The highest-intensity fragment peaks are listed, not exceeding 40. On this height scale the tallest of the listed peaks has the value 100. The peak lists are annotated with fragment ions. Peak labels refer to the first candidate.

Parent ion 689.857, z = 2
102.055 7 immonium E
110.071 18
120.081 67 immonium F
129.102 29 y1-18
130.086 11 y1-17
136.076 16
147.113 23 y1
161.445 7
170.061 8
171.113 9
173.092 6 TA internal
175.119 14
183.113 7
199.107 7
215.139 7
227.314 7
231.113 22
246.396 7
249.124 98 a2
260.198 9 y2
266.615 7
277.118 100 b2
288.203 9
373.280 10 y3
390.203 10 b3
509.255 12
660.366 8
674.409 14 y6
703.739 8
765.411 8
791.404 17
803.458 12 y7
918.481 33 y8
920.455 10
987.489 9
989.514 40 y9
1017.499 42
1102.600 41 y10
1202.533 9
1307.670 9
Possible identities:
1. FELADETAELLK: near certain
Mods: none; Bonds covered: 8 of 11; Measured neutral mass: 1377.699 Da

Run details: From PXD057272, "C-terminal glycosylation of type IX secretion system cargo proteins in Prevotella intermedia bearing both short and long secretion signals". Organism of origin: Prevotella intermedia ATCC 25611 = DSM 20706. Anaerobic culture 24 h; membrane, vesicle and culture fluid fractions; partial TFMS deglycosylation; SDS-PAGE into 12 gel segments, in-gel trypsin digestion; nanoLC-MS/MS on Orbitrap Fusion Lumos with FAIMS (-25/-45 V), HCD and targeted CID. Recorded for this sample: strain: ATCC 25611; medium: brain-heart infusion and tryptic soy broth with hemin, vitamin K and cysteine; time: 24 h growth. Proteolytic enzyme: trypsin. The instrument was Orbitrap Fusion Lumos.